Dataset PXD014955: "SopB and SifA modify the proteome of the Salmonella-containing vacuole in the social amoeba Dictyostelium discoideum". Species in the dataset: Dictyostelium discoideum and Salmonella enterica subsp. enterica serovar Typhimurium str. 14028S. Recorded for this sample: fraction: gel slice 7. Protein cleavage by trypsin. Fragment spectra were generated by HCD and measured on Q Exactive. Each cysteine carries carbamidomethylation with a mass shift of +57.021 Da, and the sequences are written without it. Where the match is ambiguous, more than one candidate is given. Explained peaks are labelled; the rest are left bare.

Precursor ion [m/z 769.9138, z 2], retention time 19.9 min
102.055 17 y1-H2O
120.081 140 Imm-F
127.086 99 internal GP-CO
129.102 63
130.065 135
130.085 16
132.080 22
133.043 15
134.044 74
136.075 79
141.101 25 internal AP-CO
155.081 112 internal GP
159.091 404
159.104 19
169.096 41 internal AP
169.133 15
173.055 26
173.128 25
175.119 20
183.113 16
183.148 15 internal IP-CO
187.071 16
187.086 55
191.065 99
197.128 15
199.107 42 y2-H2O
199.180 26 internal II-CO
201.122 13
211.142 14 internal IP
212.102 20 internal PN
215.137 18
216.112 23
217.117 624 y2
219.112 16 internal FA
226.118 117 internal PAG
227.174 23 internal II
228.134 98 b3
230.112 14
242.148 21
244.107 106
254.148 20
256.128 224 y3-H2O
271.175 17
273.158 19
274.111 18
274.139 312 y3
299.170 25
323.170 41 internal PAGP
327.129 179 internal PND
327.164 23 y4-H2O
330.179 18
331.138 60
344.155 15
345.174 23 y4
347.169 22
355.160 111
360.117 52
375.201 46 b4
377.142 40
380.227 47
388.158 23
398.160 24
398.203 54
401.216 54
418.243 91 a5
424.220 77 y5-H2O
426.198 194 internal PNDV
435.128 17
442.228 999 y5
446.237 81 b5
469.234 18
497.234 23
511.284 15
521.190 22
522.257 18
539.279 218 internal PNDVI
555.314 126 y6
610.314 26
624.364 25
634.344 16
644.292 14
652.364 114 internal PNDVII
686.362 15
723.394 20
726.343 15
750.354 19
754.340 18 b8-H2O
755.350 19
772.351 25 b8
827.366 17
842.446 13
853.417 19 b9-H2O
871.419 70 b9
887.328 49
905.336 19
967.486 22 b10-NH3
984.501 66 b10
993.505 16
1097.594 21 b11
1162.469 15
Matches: {"AGVFAPNDVIIPAGPT": "99%"}
Calculated monoisotopic mass: 1537.8140 Da | Precursor mass error: -0.6 ppm | Intensity explained: 65% | Source protein: Large ribosomal subunit protein uL10 (rplp0, P22685) | Species: Dictyostelium discoideum | Specificity: one end was not made by the enzyme | Order taken from the database: A1-V3, P6-D8, P15-T16